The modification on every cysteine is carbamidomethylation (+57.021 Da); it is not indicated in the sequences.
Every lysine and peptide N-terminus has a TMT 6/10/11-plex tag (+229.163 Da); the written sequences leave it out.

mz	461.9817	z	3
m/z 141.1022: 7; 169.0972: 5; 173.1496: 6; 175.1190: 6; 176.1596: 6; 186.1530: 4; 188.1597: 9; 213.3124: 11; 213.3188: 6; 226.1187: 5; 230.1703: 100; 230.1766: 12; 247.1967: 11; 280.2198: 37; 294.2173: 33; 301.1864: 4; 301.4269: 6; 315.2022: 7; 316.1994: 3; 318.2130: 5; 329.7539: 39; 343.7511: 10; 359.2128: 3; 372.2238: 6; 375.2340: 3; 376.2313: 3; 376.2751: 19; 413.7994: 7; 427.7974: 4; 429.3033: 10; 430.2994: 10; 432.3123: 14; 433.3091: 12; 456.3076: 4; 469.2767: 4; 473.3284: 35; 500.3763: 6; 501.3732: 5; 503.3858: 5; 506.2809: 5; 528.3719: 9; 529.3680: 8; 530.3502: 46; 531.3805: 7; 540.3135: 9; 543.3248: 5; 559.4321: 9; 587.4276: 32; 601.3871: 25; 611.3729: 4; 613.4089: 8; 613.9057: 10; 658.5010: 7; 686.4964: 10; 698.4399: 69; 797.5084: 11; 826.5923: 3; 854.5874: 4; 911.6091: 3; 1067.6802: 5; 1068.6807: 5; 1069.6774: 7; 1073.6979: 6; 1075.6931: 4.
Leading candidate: KVPAGPK (99%)
PTMs: only the fixed ones | Mass error: +1.1 ppm | Backbone bonds with an ion: 6 of 6 | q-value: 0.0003 | Protein: Large ribosomal subunit protein uL30 (Rpl7, P14148) | Protein positions: 21-27 | Protein's organism: Mus musculus | Residues the ladder does not order: none
Identified fragments:
141.1022,internal-PA-CO
169.0972,internal-PA
226.1187,internal-PAG
230.1703,whole tag
294.2173,b1++
343.7511,b2++
376.2751,y1
427.7974,b4++
456.3076,b5++
473.3284,y2
530.3502,y3
559.4321,a1
587.4276,b1
601.3871,y4
658.5010,a2
686.4964,b2
698.4399,y5
797.5084,y6
826.5923,a4
854.5874,b4
911.6091,b5

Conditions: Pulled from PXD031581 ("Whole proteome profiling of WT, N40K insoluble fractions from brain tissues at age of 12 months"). The sample was obtained from Mus musculus. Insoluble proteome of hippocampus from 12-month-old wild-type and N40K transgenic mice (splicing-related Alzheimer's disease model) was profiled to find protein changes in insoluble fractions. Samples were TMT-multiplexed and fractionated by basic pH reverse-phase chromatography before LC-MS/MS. The proteins underwent trypsin digestion. Precursors were fragmented using HCD; instrument: Q Exactive HF.